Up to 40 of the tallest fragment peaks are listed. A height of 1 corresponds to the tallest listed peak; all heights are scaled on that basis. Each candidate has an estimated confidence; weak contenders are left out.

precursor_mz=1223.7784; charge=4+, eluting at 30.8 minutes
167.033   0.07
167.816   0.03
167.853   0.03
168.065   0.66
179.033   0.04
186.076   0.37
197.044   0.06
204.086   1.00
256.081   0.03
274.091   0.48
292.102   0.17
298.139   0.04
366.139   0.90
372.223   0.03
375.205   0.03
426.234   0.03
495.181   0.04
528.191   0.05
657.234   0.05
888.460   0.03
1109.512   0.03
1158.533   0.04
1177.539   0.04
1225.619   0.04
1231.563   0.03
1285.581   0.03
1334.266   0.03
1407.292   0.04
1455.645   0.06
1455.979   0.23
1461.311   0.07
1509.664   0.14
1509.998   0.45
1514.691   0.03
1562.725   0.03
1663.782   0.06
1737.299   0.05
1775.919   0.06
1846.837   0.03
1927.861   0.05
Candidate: none found

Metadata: The proteins underwent trypsin digestion. Precursor fragmentation: HCD.